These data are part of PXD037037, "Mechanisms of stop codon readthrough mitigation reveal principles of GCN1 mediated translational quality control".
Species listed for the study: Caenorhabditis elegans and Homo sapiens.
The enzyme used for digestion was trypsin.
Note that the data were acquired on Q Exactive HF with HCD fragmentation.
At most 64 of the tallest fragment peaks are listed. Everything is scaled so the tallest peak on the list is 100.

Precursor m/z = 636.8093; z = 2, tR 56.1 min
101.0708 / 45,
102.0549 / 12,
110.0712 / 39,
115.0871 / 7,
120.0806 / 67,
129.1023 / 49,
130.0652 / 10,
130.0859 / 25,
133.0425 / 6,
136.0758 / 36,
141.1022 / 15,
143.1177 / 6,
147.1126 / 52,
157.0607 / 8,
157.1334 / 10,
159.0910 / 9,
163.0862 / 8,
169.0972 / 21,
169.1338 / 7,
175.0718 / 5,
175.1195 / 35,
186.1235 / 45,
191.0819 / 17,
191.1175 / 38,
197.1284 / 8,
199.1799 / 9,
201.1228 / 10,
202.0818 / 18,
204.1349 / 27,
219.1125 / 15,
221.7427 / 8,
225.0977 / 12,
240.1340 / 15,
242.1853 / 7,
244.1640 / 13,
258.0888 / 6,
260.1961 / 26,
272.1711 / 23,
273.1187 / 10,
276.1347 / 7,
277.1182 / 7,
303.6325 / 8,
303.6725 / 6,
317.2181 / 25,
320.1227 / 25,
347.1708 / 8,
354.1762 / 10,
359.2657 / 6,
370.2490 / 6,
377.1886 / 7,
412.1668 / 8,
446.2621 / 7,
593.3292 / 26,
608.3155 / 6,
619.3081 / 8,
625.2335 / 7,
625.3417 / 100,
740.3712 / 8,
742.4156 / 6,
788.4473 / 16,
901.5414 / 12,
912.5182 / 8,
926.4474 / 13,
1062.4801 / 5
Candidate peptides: {"AFQWDPQQPR": "99%"}
Calculated monoisotopic mass: 1271.6047 Da; Backbone bonds with an ion: 6 of 9; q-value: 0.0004; Protein: WD repeat-containing protein WRAP73 (WRAP73, Q9P2S5); Species: Homo sapiens; Observed mass: 1271.604 Da; Residues the ladder does not order: A1-F2, P6-Q8
Assignments: imm. Q at 101.0708, imm. F at 120.0806, imm. W at 159.0910, y1 at 175.1195, a2 at 191.1175, b2 at 219.1125, y2 at 272.1711, b3 at 347.1708, int PQQ at 354.1762, y5-NH3 at 608.3155, y5 at 625.3417, y6 at 740.3712, y7 at 926.4474